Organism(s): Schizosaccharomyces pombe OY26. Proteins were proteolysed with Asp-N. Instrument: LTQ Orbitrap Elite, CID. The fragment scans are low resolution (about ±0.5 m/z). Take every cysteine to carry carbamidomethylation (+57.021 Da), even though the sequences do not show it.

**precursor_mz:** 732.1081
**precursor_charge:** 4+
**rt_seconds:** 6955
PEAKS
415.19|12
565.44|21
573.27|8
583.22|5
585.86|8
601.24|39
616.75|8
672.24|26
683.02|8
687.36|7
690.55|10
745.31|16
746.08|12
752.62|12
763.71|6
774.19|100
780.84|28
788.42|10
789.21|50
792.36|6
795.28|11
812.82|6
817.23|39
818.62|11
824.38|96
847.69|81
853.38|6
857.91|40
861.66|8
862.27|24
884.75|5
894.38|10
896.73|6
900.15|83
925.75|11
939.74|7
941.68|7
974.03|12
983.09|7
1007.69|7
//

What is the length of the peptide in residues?
Number of residues: 24.

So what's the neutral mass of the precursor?
Result 2924.403 Da; calc: (m/z − 1.00728) × 4.

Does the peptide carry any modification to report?
No.

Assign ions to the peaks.
y3-NH3 at 415.19, y13+++ at 565.44, y8++ at 585.86, b11++ at 616.75, b6 at 672.24, b12++ at 690.55, y11++ at 745.31, y12++ at 774.19, b14++ at 792.36, y19+++ at 795.28, y20+++ at 824.38, y13++ at 847.69, y22+++ at 900.15, y15++ at 925.75

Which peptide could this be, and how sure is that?
DLNLSELKYGVFGFGDYEYWPRKE
Assignment confidence: secure
Next best: -

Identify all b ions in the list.
b6, b11, b12 and b14.